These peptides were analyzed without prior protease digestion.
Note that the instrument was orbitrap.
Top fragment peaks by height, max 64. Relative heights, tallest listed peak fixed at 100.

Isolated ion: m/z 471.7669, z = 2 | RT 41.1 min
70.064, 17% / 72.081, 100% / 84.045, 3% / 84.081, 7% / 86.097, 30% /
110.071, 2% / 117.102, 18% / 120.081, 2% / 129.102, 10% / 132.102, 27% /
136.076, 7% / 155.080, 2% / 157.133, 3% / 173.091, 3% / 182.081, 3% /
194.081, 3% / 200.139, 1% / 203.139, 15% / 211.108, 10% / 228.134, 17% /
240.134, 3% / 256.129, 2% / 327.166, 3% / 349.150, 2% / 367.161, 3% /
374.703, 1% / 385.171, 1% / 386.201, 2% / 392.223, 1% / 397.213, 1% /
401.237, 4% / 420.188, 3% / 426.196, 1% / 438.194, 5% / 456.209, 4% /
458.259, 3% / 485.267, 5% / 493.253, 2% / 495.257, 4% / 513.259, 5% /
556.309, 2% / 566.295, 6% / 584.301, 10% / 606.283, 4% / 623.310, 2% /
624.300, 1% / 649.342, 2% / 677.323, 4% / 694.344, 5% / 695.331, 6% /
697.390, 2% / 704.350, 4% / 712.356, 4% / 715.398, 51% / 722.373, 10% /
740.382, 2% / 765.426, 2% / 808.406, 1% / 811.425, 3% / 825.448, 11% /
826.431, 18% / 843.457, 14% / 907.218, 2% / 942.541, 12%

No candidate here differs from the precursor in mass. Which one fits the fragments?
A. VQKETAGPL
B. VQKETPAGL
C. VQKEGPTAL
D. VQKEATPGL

It is C, VQKEGPTAL. Matched fragment ions of the b and y series: 7 for A, 7 for B, 10 for C and 8 for D.

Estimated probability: 99%
Explained peaks:
  70.064 immonium P
  72.081 immonium V
  84.045 immonium E-18
  84.081 immonium K-17
  86.097 immonium L/I
  132.102 y(1)
  155.080 int GP
  173.091 int TA
  200.139 a(2)
  203.139 y(2)
  211.108 b(2)-17
  228.134 b(2)
  256.129 int GPT
  327.166 int GPTA
  385.171 int EGPT
  386.201 int QKE
  397.213 b(8)-18(2+)
  401.237 y(4)
  458.259 y(5)
  485.267 b(4)
  697.390 y(7)-18
  715.398 y(7)
  722.373 b(7)-18
  740.382 b(7)
  811.425 b(8)
  825.448 y(8)-18
  826.431 y(8)-17
  843.457 y(8)